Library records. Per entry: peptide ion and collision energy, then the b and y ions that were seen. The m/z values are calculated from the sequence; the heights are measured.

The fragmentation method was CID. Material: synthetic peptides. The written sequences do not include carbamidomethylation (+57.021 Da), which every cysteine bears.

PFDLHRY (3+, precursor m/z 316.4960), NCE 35
- 238.124 12% "y3++"
- 245.128 2% "b2+"
- 294.666 100% "y4++"
- 305.653 2% "b5++"
- 338.182 7% "y2+"
- 352.180 5% "y5++"
- 360.155 38% "b3+"
- 383.703 1% "b6++"
- 425.714 37% "y6++"
- 475.241 7% "y3+"
- 588.325 2% "y4+"

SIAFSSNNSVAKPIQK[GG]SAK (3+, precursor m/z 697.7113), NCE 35
- 201.123 3% "b2+"
- 272.160 8% "b3+"
- 419.229 4% "b4+"
- 443.261 2% "y7++"
- 506.261 2% "b5+"
- 507.309 3% "y8++"
- 542.827 3% "y9++"
- 547.320 2% "y4+"
- 592.362 2% "y10++"
- 603.809 1% "b12++"
- 635.878 3% "y11++"
- 675.378 3% "y5+"
- 749.920 9% "y13++"
- 793.436 34% "y14++"
- 836.952 100% "y15++"
- 885.515 4% "y7+"
- 910.487 44% "y16++"
- 937.492 14% "b17++"
- 946.005 98% "y17++"
- 1007.479 1% "b10+"
- 1078.516 1% "b11+"

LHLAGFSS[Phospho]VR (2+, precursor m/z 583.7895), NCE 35
- 175.119 5% "y1+"
- 246.650 10% "b5++"
- 251.150 100% "b2+"
- 274.187 21% "y2+"
- 338.147 6% "y5++"
- 364.234 82% "b3+"
- 435.271 37% "b4+"
- 441.186 7% "y3+"
- 447.199 2% "b8++"
- 458.718 1% "y8++"
- 492.293 17% "b5+"
- 496.734 2% "b9++"
- 527.247 30% "y9++"
- 528.218 18% "y4+"
- 639.361 21% "b6+"
- 675.286 10% "y5+"
- 726.393 7% "b7+"
- 732.308 42% "y6+"
- 803.345 60% "y7+"
- 893.392 3% "b8+"
- 916.429 85% "y8+"
- 992.460 2% "b9+"

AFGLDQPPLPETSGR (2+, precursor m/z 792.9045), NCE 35
- 276.134 2% "b3+"
- 389.218 3% "b4+"
- 420.220 2% "y4+"
- 477.256 4% "y9++"
- 504.245 6% "b5+"
- 632.304 21% "b6+"
- 646.315 44% "y6+"
- 683.852 4% "y13++"
- 729.357 3% "b7+"
- 856.452 10% "y8+"
- 939.493 19% "b9+"
- 953.505 100% "y9+"
- 1081.564 11% "y10+"
- 1165.589 1% "b11+"
- 1196.591 9% "y11+"

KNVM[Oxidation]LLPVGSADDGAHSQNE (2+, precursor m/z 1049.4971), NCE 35
- 342.214 2% "b3+"
- 477.194 2% "y4+"
- 489.249 2% "b4+"
- 602.333 5% "b5+"
- 614.253 8% "y5+"
- 685.290 1% "y6+"
- 707.356 1% "b14++"
- 715.417 41% "b6+"
- 742.311 22% "y7+"
- 742.874 7% "b15++"
- 748.834 1% "y15++"
- 805.376 2% "y16++"
- 811.404 7% "b16++"
- 812.470 3% "b7+"
- 854.920 4% "b17++"
- 857.338 15% "y8+"
- 911.538 15% "b8+"
- 918.949 14% "b18++"
- 928.428 1% "y18++"
- 968.560 7% "b9+"
- 972.365 5% "y9+"
- 975.971 37% "b19++"
- 985.450 9% "y19++"
- 1126.629 3% "b11+"
- 1130.434 5% "y11+"
- 1187.456 22% "y12+"
- 1241.656 11% "b12+"
- 1286.524 2% "y13+"
- 1356.683 17% "b13+"
- 1383.577 100% "y14+"
- 1484.741 6% "b15+"
- 1496.661 11% "y15+"
- 1609.745 4% "y16+"
- 1621.800 4% "b16+"
- 1708.832 1% "b17+"
- 1756.781 1% "y17+"

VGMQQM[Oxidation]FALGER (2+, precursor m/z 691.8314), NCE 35
- 288.138 5% "b3+"
- 304.162 11% "y2+"
- 346.690 1% "y6++"
- 361.183 100% "y3+"
- 416.196 16% "b4+"
- 420.208 4% "y7++"
- 474.267 79% "y4+"
- 484.237 4% "y8++"
- 544.255 28% "b5+"
- 545.304 68% "y5+"
- 548.266 30% "y9++"
- 613.786 63% "y10++"
- 642.297 29% "y11++"
- 838.359 23% "b7+"
- 839.408 61% "y7+"
- 909.396 27% "b8+"
- 967.467 74% "y8+"
- 1022.480 70% "b9+"
- 1079.501 7% "b10+"
- 1095.525 18% "y9+"
- 1208.544 22% "b11+"
- 1226.566 5% "y10+"
- 1283.587 2% "y11+"